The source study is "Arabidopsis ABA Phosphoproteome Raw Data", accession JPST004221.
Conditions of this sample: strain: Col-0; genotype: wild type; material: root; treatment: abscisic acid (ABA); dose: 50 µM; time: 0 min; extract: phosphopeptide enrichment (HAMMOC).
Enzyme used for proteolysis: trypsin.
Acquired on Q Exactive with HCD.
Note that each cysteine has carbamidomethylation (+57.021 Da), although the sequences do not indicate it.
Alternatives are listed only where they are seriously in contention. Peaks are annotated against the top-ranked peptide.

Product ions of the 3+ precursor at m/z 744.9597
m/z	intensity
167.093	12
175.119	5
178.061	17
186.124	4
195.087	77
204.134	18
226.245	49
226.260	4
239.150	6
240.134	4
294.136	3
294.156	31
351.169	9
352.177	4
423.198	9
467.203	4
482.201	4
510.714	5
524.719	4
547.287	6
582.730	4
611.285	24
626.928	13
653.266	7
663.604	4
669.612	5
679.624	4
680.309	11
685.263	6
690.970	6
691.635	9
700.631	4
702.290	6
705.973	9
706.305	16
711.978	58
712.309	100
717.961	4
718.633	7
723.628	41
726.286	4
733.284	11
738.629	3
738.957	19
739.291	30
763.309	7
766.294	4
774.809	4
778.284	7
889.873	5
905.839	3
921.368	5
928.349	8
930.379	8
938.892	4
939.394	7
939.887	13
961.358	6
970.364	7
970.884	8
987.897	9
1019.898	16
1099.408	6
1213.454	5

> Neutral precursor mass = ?
Applying (m/z − 1.00728) × 3 yields 2231.857 Da.

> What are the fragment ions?
* 204.134 = y2+ +GK
* 351.169 = y3+ +M[+15.9949]
* 611.285 = y5+ +PY
* 778.284 = y6+ +S[+79.9663]
* 482.201 = y8++ +GK
* 510.714 = y9++ +G
* 653.266 = y12++ +GNN
* 774.809 = y14++ +QD
* 905.839 = y16++ +M[+15.9949]D
* 970.364 = y17++ +E
* 1019.898 = y18++ +V
* 195.087 = b2+ +GH
* 294.156 = b3+ +V
* 423.198 = b4+ +E
* 685.263 = b6+ +M[+15.9949]D
* 928.349 = b8+ +QD
* 1099.408 = b10+ +GN
* 1213.454 = b11+ +N
* 186.124 = y2-H2O+
* 547.287 = y5-CH4SO+
* 680.309 = y6-H3PO4+
* 766.294 = y14-NH3++
* 921.368 = y17-H3PO4++
* 961.358 = y17-H2O++
* 987.897 = y18-CH4SO++
* 167.093 = a2+
* 723.628 = p-CH4SO+++
* 738.957 = p-H2O+++
* 739.291 = p-NH3+++

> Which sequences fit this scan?
GHVEM[+15.9949]DQDGNNGGKS[+79.9663]PYM[+15.9949]GK
Estimated confidence: confident

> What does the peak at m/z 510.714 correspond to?
The ion y9++ accounts for m/z 510.714: the last 9 residues (GGKSPYMGK), charge 2+.

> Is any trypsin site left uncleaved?
1 in total, after K14.

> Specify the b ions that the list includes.
b2, b3, b4, b6, b8, b10 and b11.